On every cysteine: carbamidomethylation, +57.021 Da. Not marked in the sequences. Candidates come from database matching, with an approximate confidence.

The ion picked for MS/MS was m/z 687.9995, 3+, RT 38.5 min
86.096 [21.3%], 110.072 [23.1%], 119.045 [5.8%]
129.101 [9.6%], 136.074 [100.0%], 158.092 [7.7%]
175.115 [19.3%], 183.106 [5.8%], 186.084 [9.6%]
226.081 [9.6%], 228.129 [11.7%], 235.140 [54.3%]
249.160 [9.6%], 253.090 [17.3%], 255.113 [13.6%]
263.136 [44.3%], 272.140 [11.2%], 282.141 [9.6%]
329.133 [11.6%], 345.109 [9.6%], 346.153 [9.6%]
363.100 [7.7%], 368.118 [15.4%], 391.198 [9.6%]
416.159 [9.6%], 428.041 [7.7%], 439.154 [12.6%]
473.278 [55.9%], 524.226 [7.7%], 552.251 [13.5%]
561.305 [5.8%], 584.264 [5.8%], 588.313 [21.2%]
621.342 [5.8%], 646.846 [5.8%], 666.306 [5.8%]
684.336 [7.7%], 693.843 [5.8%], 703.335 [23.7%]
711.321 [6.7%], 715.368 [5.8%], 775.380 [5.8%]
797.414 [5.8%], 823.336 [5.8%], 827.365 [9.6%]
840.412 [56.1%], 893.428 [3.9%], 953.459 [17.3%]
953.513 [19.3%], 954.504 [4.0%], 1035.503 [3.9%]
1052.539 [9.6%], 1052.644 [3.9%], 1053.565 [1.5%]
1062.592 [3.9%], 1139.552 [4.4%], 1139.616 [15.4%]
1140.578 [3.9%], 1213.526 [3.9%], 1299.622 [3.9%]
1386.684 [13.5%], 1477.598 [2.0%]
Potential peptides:
* VYLNADSCSVIHDDALNR: 99%
Mods: only the fixed ones
Elemental formula: C86H136N26O31S
Calculated mass: 2060.9586 Da
Mass error: +8.8 ppm
Intensity explained: 68%
Precursor neutral mass: 2060.977 Da
Residues whose order the peaks leave open: V1-Y2, L3-A5, A15-N17
Fragment matches:
- 136.074: imm. Y
- 840.412: y7
- 473.278: y4
- 235.140: a2
- 263.136: b2
- 703.335: y6
- 110.072: imm. H
- 86.096: imm. L/I
- 588.313: y5
- 175.115: y1
- 953.459: y8
- 253.090: int(HD)
- 368.118: int(HDD)
- 1386.684: y12
- 439.154: int(HDDA)
- 272.140: y2-NH3
- 186.084: int(NA)
- 391.198: int(YLN)
- 1052.539: y9
- 158.092: y1-NH3
- 363.100: int(DSC)
- 693.843: y12++
- 561.305: b5
- 823.336: y7-NH3
- 1139.552: y10
- 1035.503: y9-NH3
- 1299.622: y11

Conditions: Phosphopeptide enrichment by HAMMOC (hydroxy acid-modified metal oxide chromatography) followed by LC-MS/MS; some runs analyse a precipitate fraction. Digest: trypsin.